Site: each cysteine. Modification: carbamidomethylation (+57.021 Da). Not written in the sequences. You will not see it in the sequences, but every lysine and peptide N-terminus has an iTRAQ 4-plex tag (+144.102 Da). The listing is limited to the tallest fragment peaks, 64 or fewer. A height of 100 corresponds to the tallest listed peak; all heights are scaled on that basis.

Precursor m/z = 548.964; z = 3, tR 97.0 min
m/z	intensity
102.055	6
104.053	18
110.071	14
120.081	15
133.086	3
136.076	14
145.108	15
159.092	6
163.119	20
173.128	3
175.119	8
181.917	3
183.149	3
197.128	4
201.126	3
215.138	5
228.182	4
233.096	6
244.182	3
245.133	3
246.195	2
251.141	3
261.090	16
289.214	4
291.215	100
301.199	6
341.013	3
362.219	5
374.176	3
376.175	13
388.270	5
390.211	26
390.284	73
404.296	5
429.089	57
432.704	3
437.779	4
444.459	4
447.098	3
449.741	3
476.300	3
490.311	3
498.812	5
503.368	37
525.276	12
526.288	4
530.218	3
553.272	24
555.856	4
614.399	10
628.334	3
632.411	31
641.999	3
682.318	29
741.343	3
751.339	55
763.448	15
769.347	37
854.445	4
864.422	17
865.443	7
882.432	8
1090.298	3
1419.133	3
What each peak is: 291.215 -> y1 +K; 390.284 -> y2 +V; 503.368 -> y3 +I; 632.411 -> y4 +E; 763.448 -> y5 +M; 390.211 -> b3 +SSA; 553.272 -> b4 +Y; 682.318 -> b5 +E; 769.347 -> b6 +S; 882.432 -> b7 +L; 614.399 -> y4-H2O; 751.339 -> b6-H2O; 864.422 -> b7-H2O; 362.219 -> a3; 525.276 -> a4; 173.128 -> internal SL-CO; 201.126 -> internal SL; 233.096 -> internal ME-CO; 245.133 -> internal LM; 261.090 -> internal ME; 374.176 -> internal LME; 102.055 -> immonium E; 104.053 -> immonium M; 136.076 -> immonium Y; 145.108 -> tag ion
Top candidate: SSAYESLMEIVK (prob. 99%)
Mods: only the fixed ones | Formula: C67[13C]6H121N15[15N]2O23S | Explained intensity: 69% | Bond coverage: 9 of 11 | Protein: Importin subunit beta-1 (KPNB1, Q14974) | Protein positions: 526-537 | Species: Homo sapiens | Precursor neutral mass: 1643.870 Da | Residues whose order the peaks leave open: S1-A3

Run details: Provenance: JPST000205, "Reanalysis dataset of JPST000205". Species: Homo sapiens. Conditions of this sample: strain: HCT116; material: cells; health: colorectal cancer; itraq mix: metastatic clone (116, 117) vs non-metastatic parent clone (114, 115). Digestion of the proteins employed trypsin. The mass spectrometer was LTQ Orbitrap Velos.